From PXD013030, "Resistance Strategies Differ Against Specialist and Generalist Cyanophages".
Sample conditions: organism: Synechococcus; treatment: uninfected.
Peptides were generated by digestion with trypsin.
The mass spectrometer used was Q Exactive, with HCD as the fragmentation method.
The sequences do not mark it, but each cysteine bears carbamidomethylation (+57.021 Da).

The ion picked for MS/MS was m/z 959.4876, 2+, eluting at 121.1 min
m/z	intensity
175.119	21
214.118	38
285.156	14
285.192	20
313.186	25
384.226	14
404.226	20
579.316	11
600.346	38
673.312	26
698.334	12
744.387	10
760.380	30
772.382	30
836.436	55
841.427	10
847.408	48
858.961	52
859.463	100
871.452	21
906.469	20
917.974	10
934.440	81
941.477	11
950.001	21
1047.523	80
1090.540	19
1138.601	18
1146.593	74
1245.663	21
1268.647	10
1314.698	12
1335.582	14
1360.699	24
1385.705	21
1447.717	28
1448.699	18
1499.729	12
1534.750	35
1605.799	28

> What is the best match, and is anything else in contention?
AAAVASSDVVLSSCPVTQR, 0.99

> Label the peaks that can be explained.
175.119 y1
214.118 b3
285.192 a4
313.186 b4
384.226 b5
404.226 y3
600.346 y5
673.312 b8
744.387 a9
760.380 y6
772.382 b9
847.408 y7
871.452 b10
934.440 y8
1047.523 y9
1146.593 y10
1245.663 y11
1360.699 y12
1447.717 y13
1534.750 y14
1605.799 y15

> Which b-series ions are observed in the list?
b3, b4, b5, b8, b9 and b10.

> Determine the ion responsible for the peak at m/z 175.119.
At m/z 175.119: y1, corresponding to the last residue (R), charge 1+.

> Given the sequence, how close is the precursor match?
The mass error is -1.0 ppm, as the calculated m/z is 959.4886.

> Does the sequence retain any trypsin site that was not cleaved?
There are none.